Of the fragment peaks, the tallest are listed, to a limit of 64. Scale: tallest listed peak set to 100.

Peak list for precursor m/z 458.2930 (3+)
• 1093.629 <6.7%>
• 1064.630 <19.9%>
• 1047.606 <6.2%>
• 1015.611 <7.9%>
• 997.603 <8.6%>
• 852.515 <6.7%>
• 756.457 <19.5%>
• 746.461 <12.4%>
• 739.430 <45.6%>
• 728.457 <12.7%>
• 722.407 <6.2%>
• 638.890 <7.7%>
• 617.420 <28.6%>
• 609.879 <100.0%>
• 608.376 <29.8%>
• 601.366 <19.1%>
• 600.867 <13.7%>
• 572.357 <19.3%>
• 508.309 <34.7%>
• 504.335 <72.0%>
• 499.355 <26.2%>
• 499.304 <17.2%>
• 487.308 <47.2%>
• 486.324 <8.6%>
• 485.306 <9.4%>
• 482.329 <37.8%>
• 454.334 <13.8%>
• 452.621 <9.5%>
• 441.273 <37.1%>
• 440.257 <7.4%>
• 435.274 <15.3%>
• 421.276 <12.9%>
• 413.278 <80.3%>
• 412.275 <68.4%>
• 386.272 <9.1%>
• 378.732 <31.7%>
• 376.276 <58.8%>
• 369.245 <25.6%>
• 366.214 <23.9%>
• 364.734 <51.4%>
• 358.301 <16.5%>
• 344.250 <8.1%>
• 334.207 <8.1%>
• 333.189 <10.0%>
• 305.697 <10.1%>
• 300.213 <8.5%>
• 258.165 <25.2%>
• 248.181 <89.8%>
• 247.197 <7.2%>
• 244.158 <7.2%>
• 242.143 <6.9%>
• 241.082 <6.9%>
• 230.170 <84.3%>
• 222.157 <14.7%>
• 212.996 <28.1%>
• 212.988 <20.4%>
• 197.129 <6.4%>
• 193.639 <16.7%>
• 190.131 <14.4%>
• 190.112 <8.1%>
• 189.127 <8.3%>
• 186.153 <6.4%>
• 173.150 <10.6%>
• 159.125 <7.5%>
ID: [+229.1629]-RLQELQK[+229.1629]
Posterior probability: 99%
PTMs: a TMT 6/10/11-plex tag on the N-terminus and a TMT 6/10/11-plex tag on K7 | Molecular formula: C55[13C]8H111N15[15N]2O16 | Monoisotopic mass: 1371.8604 Da | Share of listed intensity explained: 40% | Cleavages seen: 6 of 6 | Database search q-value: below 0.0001 | Measured neutral mass: 1371.857 Da
Fragment matches: 376.276: y1, 504.335: y2, 617.420: y3, 746.461: y4, 386.272: b1, 193.639: b1^2+, 499.355: b2, 756.457: b4, 378.732: b4^2+, 435.274: b5^2+, 997.603: b6, 499.304: b6^2+, 486.324: y2-H2O, 487.308: y2-NH3, 244.158: y2-NH3^2+, 728.457: y4-H2O, 485.306: y6-H2O^2+, 482.329: b2-NH3, 305.697: b3-NH3^2+, 739.430: b4-NH3, 852.515: b5-NH3, 452.621: prec-NH3^3+, 230.170: intact tag

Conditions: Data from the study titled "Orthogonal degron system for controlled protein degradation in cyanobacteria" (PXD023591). The biological source of the sample is Synechococcus elongatus PCC 7942 = FACHB-805. Recorded for this sample: strain: PCC 7942; method: TMT labelling, nanoLC-MS/MS Q Exactive HF-X, HCD DDA; mixed conditions: uninduced, 2 h induced, 4 h induced degron system (3 replicates each). The digestion used trypsin.